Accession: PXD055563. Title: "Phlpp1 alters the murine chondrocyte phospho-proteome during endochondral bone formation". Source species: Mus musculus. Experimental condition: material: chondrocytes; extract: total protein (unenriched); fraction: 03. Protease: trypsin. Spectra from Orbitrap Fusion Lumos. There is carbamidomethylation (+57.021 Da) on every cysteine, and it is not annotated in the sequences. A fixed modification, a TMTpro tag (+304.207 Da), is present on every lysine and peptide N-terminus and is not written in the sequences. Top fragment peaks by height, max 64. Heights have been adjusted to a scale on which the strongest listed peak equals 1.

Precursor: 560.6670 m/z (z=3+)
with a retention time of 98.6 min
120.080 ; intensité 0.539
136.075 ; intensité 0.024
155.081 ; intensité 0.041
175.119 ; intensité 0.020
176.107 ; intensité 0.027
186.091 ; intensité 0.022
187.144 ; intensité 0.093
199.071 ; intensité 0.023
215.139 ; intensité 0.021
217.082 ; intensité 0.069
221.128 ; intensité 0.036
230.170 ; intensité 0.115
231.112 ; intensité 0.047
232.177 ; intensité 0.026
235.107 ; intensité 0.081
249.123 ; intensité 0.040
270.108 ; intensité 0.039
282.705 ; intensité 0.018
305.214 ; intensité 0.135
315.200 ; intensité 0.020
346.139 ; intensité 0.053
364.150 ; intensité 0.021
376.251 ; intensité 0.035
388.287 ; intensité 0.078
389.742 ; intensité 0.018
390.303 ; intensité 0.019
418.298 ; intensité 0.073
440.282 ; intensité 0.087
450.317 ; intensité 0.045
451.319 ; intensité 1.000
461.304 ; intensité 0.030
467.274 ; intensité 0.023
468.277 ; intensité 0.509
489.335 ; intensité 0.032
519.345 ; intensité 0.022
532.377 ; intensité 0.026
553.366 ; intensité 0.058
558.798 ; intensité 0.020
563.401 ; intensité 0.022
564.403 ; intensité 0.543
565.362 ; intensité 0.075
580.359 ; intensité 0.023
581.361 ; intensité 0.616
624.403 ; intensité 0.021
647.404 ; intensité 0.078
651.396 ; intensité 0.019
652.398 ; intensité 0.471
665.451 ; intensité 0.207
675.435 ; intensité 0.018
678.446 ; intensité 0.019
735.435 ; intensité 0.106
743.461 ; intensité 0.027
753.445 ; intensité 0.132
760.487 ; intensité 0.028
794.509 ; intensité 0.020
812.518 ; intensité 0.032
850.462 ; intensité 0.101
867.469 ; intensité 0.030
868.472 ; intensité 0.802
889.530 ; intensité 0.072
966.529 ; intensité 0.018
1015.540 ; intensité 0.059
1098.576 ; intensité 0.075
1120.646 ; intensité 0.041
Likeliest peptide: YIATDFTLK, very high
PTMs: only the fixed ones | Molecular formula: C67[13C]14H128N12[15N]4O21 | Monoisotopic mass: 1678.9791 Da | Intensity explained: 82% | Species: Mus musculus | Residues whose order the peaks leave open: none
Peak assignments: 451.319: y1; 564.403: y2; 282.705: y2²⁺; 665.451: y3; 812.518: y4; 468.277: b1; 581.361: b2; 652.398: b3; 753.445: b4; 868.472: b5; 1015.540: b6; 794.509: y4-H2O; 735.435: b4-H2O; 850.462: b5-H2O; 1098.576: b7-H2O; 440.282: a1; 553.366: a2; 624.403: a3; 187.144: internal TL-CO; 199.071: internal TD-H2O; 215.139: internal TL; 217.082: internal TD; 221.128: internal FT-CO; 231.112: internal FT-H2O; 249.123: internal FT; 346.139: internal TDF-H2O; 364.150: internal TDF; 120.080: immonium F; 136.075: immonium Y; 305.214: tag ion